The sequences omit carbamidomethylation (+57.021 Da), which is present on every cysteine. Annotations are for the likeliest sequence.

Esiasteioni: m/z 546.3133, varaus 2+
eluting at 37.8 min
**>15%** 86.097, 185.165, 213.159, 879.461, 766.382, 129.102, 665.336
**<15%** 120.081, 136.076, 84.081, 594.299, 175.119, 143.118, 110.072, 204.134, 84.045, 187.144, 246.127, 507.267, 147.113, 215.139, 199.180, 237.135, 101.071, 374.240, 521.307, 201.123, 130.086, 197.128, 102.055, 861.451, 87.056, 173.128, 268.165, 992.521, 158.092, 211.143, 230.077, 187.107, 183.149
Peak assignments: 175.119: y1 | 507.267: y5 | 594.299: y6 | 665.336: y7 | 766.382: y8 | 879.461: y9 | 213.159: b2 | 158.092: y1-NH3 | 861.451: y9-H2O | 185.165: a2 | 187.144: internal-LT-CO | 197.128: internal-LT-H2O | 215.139: internal-LT | 86.097: imm. L/I | 120.081: imm. F
Possible sequences:
  VILTASGGAFR - 99%
Chemical formula: C49H82N14O14
Theoretical neutral mass: 1090.6135 Da
Precursor mass error: -1.3 ppm
Cleavages seen: 6 of 10
Order not fixed by the main ion series: V1-I2, G7-F10

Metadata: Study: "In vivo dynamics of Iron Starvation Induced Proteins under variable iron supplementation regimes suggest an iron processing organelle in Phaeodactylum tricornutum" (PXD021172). Species sampled: Phaeodactylum tricornutum. Recorded for this sample: material: cells. Digestion enzyme: trypsin. Instrument = Q Exactive Plus.